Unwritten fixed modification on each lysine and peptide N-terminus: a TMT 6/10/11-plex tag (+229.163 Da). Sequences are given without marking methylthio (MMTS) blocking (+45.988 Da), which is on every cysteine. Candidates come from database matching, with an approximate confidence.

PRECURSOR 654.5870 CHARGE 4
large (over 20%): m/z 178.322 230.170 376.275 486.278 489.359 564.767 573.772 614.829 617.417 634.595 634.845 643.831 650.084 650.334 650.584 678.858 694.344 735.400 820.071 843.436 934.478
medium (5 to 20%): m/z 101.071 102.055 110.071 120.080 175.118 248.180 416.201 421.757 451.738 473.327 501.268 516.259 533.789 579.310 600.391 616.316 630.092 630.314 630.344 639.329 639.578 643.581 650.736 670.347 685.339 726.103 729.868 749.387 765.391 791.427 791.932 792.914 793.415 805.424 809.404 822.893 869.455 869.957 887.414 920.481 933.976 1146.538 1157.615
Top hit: TRY[+79.9663]TVTDLQAGEEYKFR
Match probability: 99%
Also possible: none found
Molecular formula: C108[13C]8H182N27[15N]2O37P; Calculated monoisotopic mass: 2614.3198 Da; Precursor error: -0.4 ppm; Matched intensity: 59%; Organism: Mus musculus; Order not shown by the fragments: T1-T4, G11-E12, Y14-K15
Ions assigned:
- 650.334: prec-NH3++++
- 573.772: b7++
- 735.400: y10++
- 650.584: prec-NH3++++ M+1
- 230.170: tag ion
- 650.084: prec-H2O++++
- 614.829: y8++
- 678.858: y9++
- 564.767: b7-H2O++
- 843.436: y12++
- 694.344: b9++
- 486.278: y5++
- 579.310: y7++
- 421.757: y4++
- 630.344: prec-H3PO4++++ M+1
- 670.347: y9-NH3++
- 175.118: y1
- 793.415: y11++ M+1
- 630.092: prec-H3PO4++++
- 630.314: b8++
- 1146.538: b7
- 792.914: y11++
- 729.868: b10++
- 822.893: b12++
- 102.055: imm(E)
- 685.339: b9-H2O++
- 120.080: imm(F)
- 101.071: imm(Q)
- 887.414: b13++
- 1157.615: y7
- 516.259: b6++
- 416.201: b4++
- 765.391: b15+++

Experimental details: Species of origin: Mus musculus. Conditions of this sample: strain: C57BL/6J; material: quadriceps muscle; extract: TiO2 phosphopeptide enrichment (acetyl-lysine flow-through); sex: female; mixed groups: young, aged, aged + Corylin, pooled reference. Digested with trypsin. Spectra were acquired on Orbitrap Fusion Lumos.